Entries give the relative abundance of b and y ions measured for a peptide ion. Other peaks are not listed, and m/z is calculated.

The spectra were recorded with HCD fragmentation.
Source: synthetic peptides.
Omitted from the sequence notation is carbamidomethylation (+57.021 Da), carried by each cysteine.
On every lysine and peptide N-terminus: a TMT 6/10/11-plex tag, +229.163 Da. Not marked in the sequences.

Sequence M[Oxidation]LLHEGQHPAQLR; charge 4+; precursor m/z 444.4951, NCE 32
175.119 140 y(1)
288.203 60 y(2)
292.679 999 y(5)++
361.209 70 y(6)++
370.720 90 b(4)++
377.206 160 b(1)
391.535 130 y(10)+++
397.876 20 b(8)+++
416.262 350 y(3)
430.227 10 b(9)+++
435.241 90 b(5)++
453.749 70 y(8)++
453.906 10 b(10)+++
463.752 130 b(6)++
487.299 639 y(4)
490.290 250 b(2)
496.592 10 b(11)+++
518.270 150 y(9)++
527.781 260 b(7)++
584.352 849 y(5)
586.800 180 y(10)++
596.311 110 b(8)++
603.374 170 b(3)
721.410 60 y(6)
740.433 40 b(4)
869.475 20 b(5)
906.490 50 y(8)
926.497 20 b(6)
1035.533 20 y(9)
1054.555 50 b(7)

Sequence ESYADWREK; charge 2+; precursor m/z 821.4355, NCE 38
359.213 200 b(1)
376.276 190 y(1)
424.253 430 y(4)++
446.245 120 b(2)
505.318 140 y(2)
569.280 40 b(7)++
609.308 100 b(3)
642.333 110 y(8)++
680.345 90 b(4)
795.372 689 b(5)
847.499 999 y(4)
1283.658 70 y(8)

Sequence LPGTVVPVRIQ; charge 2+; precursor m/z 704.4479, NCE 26
343.254 839 b(1)
533.324 50 y(10)++
574.871 110 b(9)++
598.376 20 b(4)
612.383 80 y(5)
631.413 130 b(10)++
697.445 70 b(5)
711.451 40 y(6)
796.513 120 b(6)
810.520 20 y(7)
911.567 10 y(8)
968.589 20 y(9)
1065.641 999 y(10)

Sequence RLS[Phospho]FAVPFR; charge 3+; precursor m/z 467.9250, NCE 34
175.119 460 y(1)
193.639 270 b(1)++
210.124 110 y(3)++
250.181 80 b(2)++
259.658 20 y(4)++
322.187 50 y(2)
333.681 70 b(3)++
386.271 50 b(1)
419.240 999 y(3)
442.733 220 b(5)++
492.267 200 b(6)++
499.355 20 b(2)
518.309 320 y(4)
589.346 300 y(5)
736.414 270 y(6)

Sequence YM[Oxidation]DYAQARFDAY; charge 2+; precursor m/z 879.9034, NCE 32
182.081 56 y(1)
253.118 56 y(2)
393.234 239 b(1)
540.269 28 b(2)
622.800 56 b(8)++
655.296 281 b(3)
671.315 56 y(5)
742.352 84 y(6)
753.848 408 b(10)++
789.366 56 b(11)++
818.359 113 b(4)
889.396 169 b(5)
941.448 239 y(8)
1017.455 98 b(6)
1088.492 127 b(7)
1104.511 999 y(9)
1219.538 197 y(10)
1366.573 28 y(11)

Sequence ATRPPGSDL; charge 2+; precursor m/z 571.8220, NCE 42
132.102 154 y(1)
247.129 138 y(2)
301.207 292 b(1)
328.208 31 b(4)++
334.161 15 y(3)
376.734 15 b(5)++
402.255 200 b(2)
405.245 61 b(6)++
448.761 108 b(7)++
488.235 307 y(5)
506.275 738 b(8)++
558.356 123 b(3)
585.288 999 y(6)
741.389 46 y(7)
842.437 108 y(8)

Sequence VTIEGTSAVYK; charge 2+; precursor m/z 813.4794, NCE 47
329.239 999 b(1)
376.276 390 y(1)
430.286 739 b(2)
539.339 250 y(2)
543.370 160 b(3)
638.407 50 y(3)
672.413 140 b(4)
709.445 30 y(4)
729.434 90 b(5)
796.477 20 y(5)
830.482 60 b(6)
917.514 60 b(7)
954.546 10 y(7)
988.551 20 b(8)

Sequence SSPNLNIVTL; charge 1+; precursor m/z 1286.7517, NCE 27
317.202 50 b(1)
404.234 230 b(2)
615.330 140 b(4)
728.414 350 b(5)
842.457 549 b(6)
883.525 150 y(8)
955.541 969 b(7)
970.557 60 y(9)
1054.609 999 b(8)
1155.657 440 b(9)